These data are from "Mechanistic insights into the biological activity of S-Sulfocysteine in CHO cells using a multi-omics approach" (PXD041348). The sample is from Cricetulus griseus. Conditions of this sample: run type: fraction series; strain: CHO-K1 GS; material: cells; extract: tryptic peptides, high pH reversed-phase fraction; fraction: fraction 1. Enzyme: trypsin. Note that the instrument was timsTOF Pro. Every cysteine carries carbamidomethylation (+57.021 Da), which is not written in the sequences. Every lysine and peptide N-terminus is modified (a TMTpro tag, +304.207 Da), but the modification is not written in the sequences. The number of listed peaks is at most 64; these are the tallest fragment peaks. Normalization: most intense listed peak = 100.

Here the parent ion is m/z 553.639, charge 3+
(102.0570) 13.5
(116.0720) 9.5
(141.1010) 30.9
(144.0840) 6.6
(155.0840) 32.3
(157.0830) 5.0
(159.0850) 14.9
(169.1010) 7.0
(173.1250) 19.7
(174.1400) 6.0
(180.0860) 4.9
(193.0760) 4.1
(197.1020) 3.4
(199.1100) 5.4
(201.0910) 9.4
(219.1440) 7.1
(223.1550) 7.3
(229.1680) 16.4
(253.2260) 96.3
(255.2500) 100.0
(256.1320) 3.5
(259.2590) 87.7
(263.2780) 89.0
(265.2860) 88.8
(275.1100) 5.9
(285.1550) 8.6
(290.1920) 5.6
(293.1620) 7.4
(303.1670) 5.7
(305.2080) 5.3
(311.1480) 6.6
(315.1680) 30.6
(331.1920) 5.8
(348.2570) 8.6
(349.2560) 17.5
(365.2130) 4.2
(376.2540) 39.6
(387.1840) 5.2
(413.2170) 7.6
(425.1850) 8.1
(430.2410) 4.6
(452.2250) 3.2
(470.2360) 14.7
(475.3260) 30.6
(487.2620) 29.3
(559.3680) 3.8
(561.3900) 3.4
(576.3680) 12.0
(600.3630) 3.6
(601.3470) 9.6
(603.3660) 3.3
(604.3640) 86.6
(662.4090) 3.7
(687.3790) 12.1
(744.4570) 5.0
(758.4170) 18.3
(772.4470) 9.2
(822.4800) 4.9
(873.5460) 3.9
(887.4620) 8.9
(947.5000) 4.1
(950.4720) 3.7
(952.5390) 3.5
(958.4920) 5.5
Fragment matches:
y4	430.2410
y5 +G	487.2620
y7 +SL	687.3790
y8 +A	758.4170
y9 +E	887.4620
y10 +A	958.4920
b1 +A	376.2540
b2 +V	475.3260
b3 +E	604.3640
b5 +PA	772.4470
y4-17	413.2170
y5-17	470.2360
a1	348.2570
a3	576.3680
a5	744.4570
int(PGT)	256.1320
Peptide matches:
- AVEPAEASLGPGTR, secure
Chemical formula: C65[13C]7H120N18[15N]2O24
Calculated monoisotopic mass: 1657.8960 Da
Share of listed intensity explained: 26%
Backbone bonds with an ion: 9 of 13
Precursor neutral mass: 1657.895 Da
Residues the ladder does not order: S8-L9, P11-R14